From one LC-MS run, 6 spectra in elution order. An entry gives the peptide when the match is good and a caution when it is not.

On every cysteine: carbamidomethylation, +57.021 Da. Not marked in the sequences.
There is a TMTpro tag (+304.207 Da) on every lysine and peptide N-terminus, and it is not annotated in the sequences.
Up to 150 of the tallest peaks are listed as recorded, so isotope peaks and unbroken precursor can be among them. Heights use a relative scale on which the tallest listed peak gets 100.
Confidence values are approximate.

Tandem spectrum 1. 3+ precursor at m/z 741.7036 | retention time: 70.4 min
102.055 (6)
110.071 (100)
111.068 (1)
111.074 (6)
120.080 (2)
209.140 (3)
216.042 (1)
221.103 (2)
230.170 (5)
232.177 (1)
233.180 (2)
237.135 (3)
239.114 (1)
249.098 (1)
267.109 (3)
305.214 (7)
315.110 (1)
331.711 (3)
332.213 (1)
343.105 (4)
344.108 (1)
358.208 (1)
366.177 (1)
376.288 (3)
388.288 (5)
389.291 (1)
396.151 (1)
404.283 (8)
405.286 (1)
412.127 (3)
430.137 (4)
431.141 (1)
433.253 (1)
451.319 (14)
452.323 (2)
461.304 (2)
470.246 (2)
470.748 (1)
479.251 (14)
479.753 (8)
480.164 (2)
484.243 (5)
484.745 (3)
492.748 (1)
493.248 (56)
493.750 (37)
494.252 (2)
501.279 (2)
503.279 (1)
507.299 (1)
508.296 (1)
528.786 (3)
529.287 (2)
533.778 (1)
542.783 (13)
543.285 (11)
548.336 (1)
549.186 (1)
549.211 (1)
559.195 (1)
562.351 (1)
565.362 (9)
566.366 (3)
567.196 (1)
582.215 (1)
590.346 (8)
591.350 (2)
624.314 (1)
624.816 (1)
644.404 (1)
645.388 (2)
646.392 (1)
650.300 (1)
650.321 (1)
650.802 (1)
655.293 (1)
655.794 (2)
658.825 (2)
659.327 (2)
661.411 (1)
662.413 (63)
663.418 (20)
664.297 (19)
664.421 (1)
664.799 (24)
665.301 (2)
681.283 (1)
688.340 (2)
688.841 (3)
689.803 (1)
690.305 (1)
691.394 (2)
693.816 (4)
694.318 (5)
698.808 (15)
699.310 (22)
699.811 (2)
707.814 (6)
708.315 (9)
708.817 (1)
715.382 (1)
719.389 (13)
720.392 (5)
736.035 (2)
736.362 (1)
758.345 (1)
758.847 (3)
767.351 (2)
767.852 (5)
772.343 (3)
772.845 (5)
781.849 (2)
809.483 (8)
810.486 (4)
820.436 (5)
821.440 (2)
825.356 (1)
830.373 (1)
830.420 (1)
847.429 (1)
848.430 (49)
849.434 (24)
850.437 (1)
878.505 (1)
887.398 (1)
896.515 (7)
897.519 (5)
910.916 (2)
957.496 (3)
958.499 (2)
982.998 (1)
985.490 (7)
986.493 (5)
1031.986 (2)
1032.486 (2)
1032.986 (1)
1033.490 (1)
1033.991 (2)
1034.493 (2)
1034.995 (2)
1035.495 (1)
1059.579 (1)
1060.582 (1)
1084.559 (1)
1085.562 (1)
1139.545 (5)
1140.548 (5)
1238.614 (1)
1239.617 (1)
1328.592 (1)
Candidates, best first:
1. VGEEEHVY(ph)SFPNK | secure
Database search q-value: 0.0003
From protein: Paxillin (PXN, P49023)
Annotation: E immonium = 102.055, H immonium = 110.071, H immonium isotope = 111.074, F immonium = 120.080, int. HV-CO = 209.140, Y(ph) immonium = 216.042, int. HV = 237.135, int. EH-CO = 239.114, int. EH-H2O = 249.098, int. EH = 267.109, tag ion = 305.214, int. VY(ph)-CO = 315.110, y3++ = 331.711, y3++ isotope = 332.213, int. VY(ph) = 343.105, int. VY(ph) isotope = 344.108, int. EHV = 366.177, a1 = 376.288, int. EEH = 396.151, b1 = 404.283, b1 isotope = 405.286, int. VY(ph)S-H2O = 412.127, int. VY(ph)S = 430.137, int. VY(ph)S isotope = 431.141, y1 = 451.319, y1 isotope = 452.323, b2 = 461.304, int. HVY(ph) = 480.164, b6-H2O++ = 484.243, b6-H2O++ isotope = 484.745, b6++ = 493.248, b6++ isotope = 493.750, b6++ 2nd isotope = 494.252, b7-H2O++ = 533.778, b7++ = 542.783, b7++ isotope = 543.285, y2-NH3 = 548.336, a3 = 562.351, y2 = 565.362, y2 isotope = 566.366, int. HVY(ph)S = 567.196, b3 = 590.346, b3 isotope = 591.350, y3-H2O = 644.404, y3-NH3 = 645.388, y3-NH3 isotope = 646.392, b8-H2O++ = 655.293, b8-H2O++ isotope = 655.794, y3 = 662.413, y3 isotope = 663.418, b8++ = 664.297, y3 2nd isotope = 664.421, b8++ isotope = 664.799, b8++ 2nd isotope = 665.301, y8++ = 688.340, y8++ isotope = 688.841, a4 = 691.394, b9-H2O++ = 698.808, b9-H2O++ isotope = 699.310, b9-H2O++ 2nd isotope = 699.811, b9++ = 707.814, b9++ isotope = 708.315, b9++ 2nd isotope = 708.817, b4 = 719.389, b4 isotope = 720.392, parent-NH3+++ = 736.035, parent-NH3+++ isotope = 736.362, b10-H2O++ = 772.343, b10-H2O++ isotope = 772.845, y4 = 809.483, y4 isotope = 810.486, a5 = 820.436, a5 isotope = 821.440, b5-H2O = 830.420, b5 = 848.430, b5 isotope = 849.434, b5 2nd isotope = 850.437, y5-H2O = 878.505, y5 = 896.515, y5 isotope = 897.519, a6 = 957.496, a6 isotope = 958.499, b6 = 985.490, b6 isotope = 986.493, b7 = 1084.559, b7 isotope = 1085.562, y6 = 1139.545, y6 isotope = 1140.548, y7 = 1238.614, y7 isotope = 1239.617

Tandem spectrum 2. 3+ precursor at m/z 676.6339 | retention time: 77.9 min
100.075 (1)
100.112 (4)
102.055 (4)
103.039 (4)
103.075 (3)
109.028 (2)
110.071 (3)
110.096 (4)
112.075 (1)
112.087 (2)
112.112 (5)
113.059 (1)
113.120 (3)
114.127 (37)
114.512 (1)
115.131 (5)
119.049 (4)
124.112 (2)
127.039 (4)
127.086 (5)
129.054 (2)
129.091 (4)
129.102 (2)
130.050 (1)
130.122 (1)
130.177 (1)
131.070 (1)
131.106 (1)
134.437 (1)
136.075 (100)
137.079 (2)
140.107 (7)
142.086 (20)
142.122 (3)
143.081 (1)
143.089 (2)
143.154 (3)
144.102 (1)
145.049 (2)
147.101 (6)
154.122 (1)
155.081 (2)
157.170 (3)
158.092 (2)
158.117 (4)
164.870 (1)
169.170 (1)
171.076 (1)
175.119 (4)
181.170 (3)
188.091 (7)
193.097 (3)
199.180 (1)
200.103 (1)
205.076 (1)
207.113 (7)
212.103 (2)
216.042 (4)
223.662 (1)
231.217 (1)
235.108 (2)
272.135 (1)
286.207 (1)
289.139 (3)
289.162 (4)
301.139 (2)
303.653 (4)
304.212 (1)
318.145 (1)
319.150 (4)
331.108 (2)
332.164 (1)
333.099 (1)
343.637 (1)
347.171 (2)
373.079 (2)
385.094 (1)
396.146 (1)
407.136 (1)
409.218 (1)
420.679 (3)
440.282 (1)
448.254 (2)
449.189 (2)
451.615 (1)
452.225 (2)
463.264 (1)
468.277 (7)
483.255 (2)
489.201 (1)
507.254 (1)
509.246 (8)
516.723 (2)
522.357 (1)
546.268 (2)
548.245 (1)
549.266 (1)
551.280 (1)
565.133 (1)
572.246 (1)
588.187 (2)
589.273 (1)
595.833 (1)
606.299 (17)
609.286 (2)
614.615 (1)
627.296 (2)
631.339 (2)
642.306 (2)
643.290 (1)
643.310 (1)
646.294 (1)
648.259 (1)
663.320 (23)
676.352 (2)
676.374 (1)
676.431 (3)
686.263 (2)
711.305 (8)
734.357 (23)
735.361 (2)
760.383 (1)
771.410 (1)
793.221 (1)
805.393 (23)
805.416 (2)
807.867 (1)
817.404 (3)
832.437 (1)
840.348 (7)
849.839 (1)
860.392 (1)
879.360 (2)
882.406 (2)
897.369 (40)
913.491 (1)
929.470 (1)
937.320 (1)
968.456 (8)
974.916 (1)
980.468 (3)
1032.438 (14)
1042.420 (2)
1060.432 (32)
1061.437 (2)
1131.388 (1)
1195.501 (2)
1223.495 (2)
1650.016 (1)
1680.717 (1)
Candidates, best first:
1. YY(ph)EGYYAAGPGYGGR | favoured
2. Y(ph)YEGYYAAGPGYGGR | outside chance
Localization is not certain.
From protein: Lipoma-preferred partner (LPP, Q93052)
Annotation (first sequence): E immonium = 102.055, R-NH3 immonium = 112.087, int. GP-CO = 127.086, Y immonium = 136.075, Y immonium isotope = 137.079, int. AA = 143.081, int. GP = 155.081, y1-NH3 = 158.092, y1 = 175.119, int. AAG = 200.103, int. YA-CO = 207.113, int. GPG = 212.103, Y(ph) immonium = 216.042, int. YA = 235.108, y3-NH3 = 272.135, y3 = 289.162, y6++ = 303.653, int. PGY = 318.145, y7++ = 332.164, int. Y(ph)E = 373.079, a1 = 440.282, y4 = 452.225, b1 = 468.277, y5 = 509.246, y6-NH3 = 589.273, y6 = 606.299, y7-NH3 = 646.294, y7 = 663.320, b2 = 711.305, y8 = 734.357, y8 isotope = 735.361, y9 = 805.393, b3 = 840.348, b4-H2O = 879.360, b4 = 897.369, y10 = 968.456, a5 = 1032.438, b5-H2O = 1042.420, b5 = 1060.432, b5 isotope = 1061.437, a6 = 1195.501, b6 = 1223.495

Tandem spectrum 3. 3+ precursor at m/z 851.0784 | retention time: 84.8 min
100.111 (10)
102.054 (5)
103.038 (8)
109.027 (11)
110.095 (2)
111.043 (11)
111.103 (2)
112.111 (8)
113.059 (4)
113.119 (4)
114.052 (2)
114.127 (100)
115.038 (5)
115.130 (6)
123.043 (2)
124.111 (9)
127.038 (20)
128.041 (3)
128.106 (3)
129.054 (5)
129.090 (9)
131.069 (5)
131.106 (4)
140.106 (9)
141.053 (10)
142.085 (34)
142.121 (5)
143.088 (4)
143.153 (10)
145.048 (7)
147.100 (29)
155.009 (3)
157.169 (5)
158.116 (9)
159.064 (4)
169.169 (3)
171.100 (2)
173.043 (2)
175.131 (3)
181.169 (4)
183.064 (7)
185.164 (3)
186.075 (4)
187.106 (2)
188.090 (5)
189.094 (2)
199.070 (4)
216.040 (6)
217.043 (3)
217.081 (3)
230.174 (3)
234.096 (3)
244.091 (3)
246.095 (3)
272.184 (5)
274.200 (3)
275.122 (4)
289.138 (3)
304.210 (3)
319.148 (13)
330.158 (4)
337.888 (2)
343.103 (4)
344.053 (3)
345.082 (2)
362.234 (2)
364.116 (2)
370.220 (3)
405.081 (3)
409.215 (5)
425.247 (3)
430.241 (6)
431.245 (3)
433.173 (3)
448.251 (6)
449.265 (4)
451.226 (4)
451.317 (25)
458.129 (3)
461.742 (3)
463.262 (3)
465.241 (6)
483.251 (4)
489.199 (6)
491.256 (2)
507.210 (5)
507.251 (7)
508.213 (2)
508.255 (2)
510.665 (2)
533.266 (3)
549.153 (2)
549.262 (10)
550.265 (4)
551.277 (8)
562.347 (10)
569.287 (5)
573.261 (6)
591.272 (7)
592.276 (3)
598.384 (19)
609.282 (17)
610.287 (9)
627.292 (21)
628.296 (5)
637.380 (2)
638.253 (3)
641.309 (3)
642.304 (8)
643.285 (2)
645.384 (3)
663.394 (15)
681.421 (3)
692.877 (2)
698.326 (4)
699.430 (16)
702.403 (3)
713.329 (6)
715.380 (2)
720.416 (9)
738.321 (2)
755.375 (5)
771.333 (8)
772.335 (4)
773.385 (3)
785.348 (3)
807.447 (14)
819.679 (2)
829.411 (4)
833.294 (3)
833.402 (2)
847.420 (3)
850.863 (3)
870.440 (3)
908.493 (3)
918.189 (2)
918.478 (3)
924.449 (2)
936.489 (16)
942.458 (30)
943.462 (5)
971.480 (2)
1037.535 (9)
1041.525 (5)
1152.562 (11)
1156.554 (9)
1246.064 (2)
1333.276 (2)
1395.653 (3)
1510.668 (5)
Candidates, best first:
1. GSLTGSETDNEDVY(ph)TFK | secure
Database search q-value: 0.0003
From protein: GRB2-associated-binding protein 2 (GAB2, Q9UQC2)
Annotation: E immonium = 102.054, Y(ph) immonium = 216.040, b1 = 362.234, b2 = 449.265, y1 = 451.317, int. DVY(ph) = 458.129, b3 = 562.347, y2 = 598.384, b4-H2O = 645.384, b4 = 663.394, y3-H2O = 681.421, y3 = 699.430, b5-H2O = 702.403, b5 = 720.416, b6 = 807.447, a7 = 908.493, b7-H2O = 918.478, y4-H2O = 924.449, b7 = 936.489, y4 = 942.458, y4 isotope = 943.462, b8 = 1037.535, y5 = 1041.525, b9 = 1152.562, y6 = 1156.554, b11 = 1395.653, b12 = 1510.668

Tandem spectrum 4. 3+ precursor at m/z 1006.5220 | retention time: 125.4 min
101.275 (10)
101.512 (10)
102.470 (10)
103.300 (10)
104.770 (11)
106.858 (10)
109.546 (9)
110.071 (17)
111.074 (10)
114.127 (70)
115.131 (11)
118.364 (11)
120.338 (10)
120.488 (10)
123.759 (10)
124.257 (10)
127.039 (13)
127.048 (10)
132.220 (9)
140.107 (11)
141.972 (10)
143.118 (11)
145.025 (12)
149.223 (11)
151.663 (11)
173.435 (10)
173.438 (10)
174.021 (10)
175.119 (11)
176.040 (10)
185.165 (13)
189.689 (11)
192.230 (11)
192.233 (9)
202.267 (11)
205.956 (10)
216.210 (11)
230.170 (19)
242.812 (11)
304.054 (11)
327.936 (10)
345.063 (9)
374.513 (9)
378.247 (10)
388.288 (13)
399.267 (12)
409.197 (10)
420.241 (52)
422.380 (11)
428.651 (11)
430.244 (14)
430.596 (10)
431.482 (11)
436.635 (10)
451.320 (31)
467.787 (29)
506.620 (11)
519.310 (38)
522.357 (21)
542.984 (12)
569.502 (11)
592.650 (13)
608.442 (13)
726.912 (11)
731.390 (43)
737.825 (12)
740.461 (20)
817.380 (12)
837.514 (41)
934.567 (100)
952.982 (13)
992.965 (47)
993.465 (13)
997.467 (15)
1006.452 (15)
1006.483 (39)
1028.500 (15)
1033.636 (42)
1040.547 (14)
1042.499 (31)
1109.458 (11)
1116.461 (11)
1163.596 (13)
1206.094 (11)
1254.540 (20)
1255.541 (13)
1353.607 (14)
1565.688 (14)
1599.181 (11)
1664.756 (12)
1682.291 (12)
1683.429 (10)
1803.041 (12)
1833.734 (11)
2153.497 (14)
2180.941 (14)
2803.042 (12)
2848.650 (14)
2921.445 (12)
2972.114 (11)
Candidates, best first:
1. DVPDGPLLREETY(ph)DVPPAFAK | probable
From protein: Breast cancer anti-estrogen resistance protein 1 (BCAR1, P56945)
Annotation: b1 = 420.241, y1 = 451.320, y6++ = 467.787, b2 = 519.310, y2 = 522.357, b4 = 731.390, y4 = 740.461, y5 = 837.514, y6 = 934.567, b14++ = 992.965, b14++ isotope = 993.465, y7 = 1033.636, b15++ = 1042.499

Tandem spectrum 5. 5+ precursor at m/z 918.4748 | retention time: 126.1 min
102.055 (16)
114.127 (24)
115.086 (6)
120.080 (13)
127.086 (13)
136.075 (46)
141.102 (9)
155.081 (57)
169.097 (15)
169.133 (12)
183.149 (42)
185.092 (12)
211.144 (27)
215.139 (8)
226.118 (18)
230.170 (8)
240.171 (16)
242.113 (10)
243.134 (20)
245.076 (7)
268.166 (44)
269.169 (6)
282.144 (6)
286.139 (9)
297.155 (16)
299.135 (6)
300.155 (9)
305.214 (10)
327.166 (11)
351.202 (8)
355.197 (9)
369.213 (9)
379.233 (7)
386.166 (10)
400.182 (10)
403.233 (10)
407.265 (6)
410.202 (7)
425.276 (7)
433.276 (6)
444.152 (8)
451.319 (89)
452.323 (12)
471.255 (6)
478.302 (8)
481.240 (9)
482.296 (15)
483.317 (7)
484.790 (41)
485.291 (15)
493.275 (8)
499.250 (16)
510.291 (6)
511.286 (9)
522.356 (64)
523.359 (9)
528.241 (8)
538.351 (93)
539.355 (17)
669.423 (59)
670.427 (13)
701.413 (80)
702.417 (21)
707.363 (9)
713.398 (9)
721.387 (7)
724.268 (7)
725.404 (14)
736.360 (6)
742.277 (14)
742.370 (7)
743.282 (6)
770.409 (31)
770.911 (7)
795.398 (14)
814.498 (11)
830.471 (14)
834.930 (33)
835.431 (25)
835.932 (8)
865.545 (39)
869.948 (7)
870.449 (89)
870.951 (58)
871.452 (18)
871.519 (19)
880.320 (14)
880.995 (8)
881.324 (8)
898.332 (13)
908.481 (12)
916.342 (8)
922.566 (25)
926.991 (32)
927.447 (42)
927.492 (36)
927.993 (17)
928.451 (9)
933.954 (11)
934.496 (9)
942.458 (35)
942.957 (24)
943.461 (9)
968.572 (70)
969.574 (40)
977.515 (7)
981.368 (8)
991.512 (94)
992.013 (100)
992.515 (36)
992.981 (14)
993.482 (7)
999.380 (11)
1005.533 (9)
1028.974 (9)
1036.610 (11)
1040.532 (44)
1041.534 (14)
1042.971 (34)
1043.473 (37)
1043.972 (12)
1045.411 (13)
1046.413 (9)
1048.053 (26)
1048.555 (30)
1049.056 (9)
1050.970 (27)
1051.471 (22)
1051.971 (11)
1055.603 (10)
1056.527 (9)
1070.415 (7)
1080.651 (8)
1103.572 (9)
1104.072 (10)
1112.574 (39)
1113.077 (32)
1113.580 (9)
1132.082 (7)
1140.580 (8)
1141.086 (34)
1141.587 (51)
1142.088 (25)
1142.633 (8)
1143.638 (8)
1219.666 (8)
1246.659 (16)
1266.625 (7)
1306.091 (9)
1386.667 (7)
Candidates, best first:
1. KLDDQSEDEALELEGPLITPGSGSIY(ph)SSPGLYSK | secure
From protein: Fermitin family homolog 2 (FERMT2, Q96AC1)
Annotation: E immonium = 102.055, int. GP-CO = 127.086, Y immonium = 136.075, int. GP = 155.081, int. PL-CO = 183.149, int. SP = 185.092, int. PL = 211.144, int. IT = 215.139, int. PGS = 242.113, int. LE = 243.134, int. ED = 245.076, int. GPL = 268.166, int. GPL isotope = 269.169, int. LEG-H2O = 282.144, int. PGSG = 299.135, int. LEG = 300.155, tag ion = 305.214, int. SPGL = 355.197, int. ITPG = 369.213, int. PGSGS = 386.166, int. PLIT = 425.276, int. SIY(ph) = 444.152, y1 = 451.319, y1 isotope = 452.323, b3++ = 483.317, y6++ = 484.790, y6++ isotope = 485.291, int. PGSGSI = 499.250, y2 = 538.351, y2 isotope = 539.355, y3 = 701.413, y3 isotope = 702.417, b8++ = 770.409, b8++ isotope = 770.911, y4 = 814.498, b9++ = 834.930, b9++ isotope = 835.431, b9++ 2nd isotope = 835.932, b10++ = 870.449, b10++ isotope = 870.951, b10++ 2nd isotope = 871.452, y5 = 871.519, b11++ = 926.991, b11++ isotope = 927.492, b11++ 2nd isotope = 927.993, y15++ = 942.458, y15++ isotope = 942.957, y15++ 2nd isotope = 943.461, y6 = 968.572, y6 isotope = 969.574, b12++ = 991.512, b12++ isotope = 992.013, b12++ 2nd isotope = 992.515, y16++ = 992.981, y16++ isotope = 993.482, b13++ = 1048.053, b13++ isotope = 1048.555, b13++ 2nd isotope = 1049.056, y7 = 1055.603, b4 = 1080.651, b14-H2O++ = 1103.572, b14-H2O++ isotope = 1104.072, b14++ = 1112.574, b14++ isotope = 1113.077, b14++ 2nd isotope = 1113.580, b15-H2O++ = 1132.082, b15++ = 1141.086, b15++ isotope = 1141.587, b15++ 2nd isotope = 1142.088, y8 = 1142.633, y8 isotope = 1143.638

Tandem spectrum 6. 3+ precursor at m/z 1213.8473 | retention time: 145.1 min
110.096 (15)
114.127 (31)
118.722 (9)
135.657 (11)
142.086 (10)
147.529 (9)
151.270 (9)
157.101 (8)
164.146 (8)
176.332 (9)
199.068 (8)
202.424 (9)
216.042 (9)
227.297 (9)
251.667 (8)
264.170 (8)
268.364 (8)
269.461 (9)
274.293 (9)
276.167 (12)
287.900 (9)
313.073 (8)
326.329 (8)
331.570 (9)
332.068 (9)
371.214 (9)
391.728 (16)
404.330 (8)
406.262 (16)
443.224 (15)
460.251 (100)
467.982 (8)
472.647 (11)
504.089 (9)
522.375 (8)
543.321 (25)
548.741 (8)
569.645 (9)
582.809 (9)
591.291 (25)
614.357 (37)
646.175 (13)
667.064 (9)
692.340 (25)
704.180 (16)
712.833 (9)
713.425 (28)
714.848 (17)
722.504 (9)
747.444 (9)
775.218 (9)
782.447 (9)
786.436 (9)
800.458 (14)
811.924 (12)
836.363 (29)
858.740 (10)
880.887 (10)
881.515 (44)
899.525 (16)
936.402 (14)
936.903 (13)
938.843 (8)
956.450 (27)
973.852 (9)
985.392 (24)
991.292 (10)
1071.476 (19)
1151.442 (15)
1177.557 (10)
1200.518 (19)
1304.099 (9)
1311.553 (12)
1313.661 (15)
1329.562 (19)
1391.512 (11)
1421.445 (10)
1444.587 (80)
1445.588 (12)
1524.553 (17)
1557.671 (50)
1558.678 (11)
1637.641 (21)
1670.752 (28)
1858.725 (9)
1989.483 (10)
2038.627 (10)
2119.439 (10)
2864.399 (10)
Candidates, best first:
1. THAVSVS(ph)ETDDY(ph)AEIIDEEDTYTMPSTR | favoured
2. THAVSVSET(ph)DDY(ph)AEIIDEEDTYTMPSTR | outside chance
Localization is not certain.
From protein: Focal adhesion kinase 1 (PTK2, Q05397)
Annotation (first sequence): Y(ph) immonium = 216.042, y2 = 276.167, b5-H2O++ = 391.728, b1 = 406.262, y4-NH3 = 443.224, y4 = 460.251, b2 = 543.321, y5 = 591.291, b3 = 614.357, y6 = 692.340, b4 = 713.425, b11-H3PO4++ = 714.848, b5-H2O = 782.447, b5 = 800.458, b12-H3PO4++ = 836.363, b6-H2O = 881.515, b6 = 899.525, b14-H3PO4++ = 936.402, b14-H3PO4++ isotope = 936.903, y8 = 956.450, b14++ = 985.392, y9 = 1071.476, b8-H2O = 1177.557, y10 = 1200.518, y11-H2O = 1311.553, b10-H3PO4 = 1313.661, y11 = 1329.562, y12 = 1444.587, y12 isotope = 1445.588, y13 = 1557.671, y13 isotope = 1558.678, y14 = 1670.752

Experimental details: The sample was obtained from Homo sapiens. The sample: strain: SW1990; material: pancreatic cancer cells. Digestion was done with trypsin. Spectra were acquired by HCD fragmentation; the instrument was Orbitrap Exploris 480.